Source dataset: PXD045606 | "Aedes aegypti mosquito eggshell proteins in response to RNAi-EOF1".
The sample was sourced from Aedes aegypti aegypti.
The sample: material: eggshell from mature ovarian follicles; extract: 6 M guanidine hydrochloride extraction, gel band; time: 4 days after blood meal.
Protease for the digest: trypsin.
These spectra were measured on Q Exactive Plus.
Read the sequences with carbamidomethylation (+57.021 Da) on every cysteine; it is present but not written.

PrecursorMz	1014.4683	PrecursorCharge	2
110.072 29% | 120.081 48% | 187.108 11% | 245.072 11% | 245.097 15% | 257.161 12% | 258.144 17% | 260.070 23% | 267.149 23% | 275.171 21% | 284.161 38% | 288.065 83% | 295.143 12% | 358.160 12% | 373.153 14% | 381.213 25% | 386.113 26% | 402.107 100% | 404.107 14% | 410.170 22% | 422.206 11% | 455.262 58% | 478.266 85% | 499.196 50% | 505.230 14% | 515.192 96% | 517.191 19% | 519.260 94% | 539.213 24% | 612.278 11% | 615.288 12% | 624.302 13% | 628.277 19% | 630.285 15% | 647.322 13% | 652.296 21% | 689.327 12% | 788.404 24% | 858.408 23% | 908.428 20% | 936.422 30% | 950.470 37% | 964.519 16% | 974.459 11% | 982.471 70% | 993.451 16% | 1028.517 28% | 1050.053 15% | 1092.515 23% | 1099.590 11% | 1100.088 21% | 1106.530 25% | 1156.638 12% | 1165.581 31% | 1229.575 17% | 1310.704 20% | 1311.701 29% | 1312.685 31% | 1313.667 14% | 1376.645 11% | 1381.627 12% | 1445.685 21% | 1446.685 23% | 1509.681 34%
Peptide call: FFDELFHGIM[Oxidation]QQPM[Oxidation]QK
Estimated confidence: almost certain
Elemental formula: C92H134N22O26S2 | Theoretical neutral mass: 2026.9281 Da | Precursor error: -3.0 ppm | Matched intensity: 50% | Neutral mass: 2026.922 Da
Labelled peaks:
110.072 imm(H)
120.081 imm(F)
257.161 y2-H2O+
258.144 y2-NH3+
267.149 a2+
275.171 y2+
295.143 b2+
358.160 internal-DEL
373.153 internal-QPM[Oxidation]
410.170 b3+
422.206 y3+
455.262 y4-CH4SO+
505.230 internal-FDEL
519.260 y4+
539.213 b4+
615.288 y10++
624.302 a5+
630.285 y5-NH3+
647.322 y5+
652.296 b5+
858.408 y7-CH4SO+
908.428 a7+
936.422 b7+
982.471 precursor-CH4SO++
993.451 b8+
1028.517 y9-CH4SO+
1092.515 y9+
1106.530 b9+
1165.581 y10-CH4SO+
1229.575 y10+
1376.645 y11+
1381.627 b11+
1445.685 b12-CH4SO+
1446.685 b12-CH4SO+ M+1
1509.681 b12+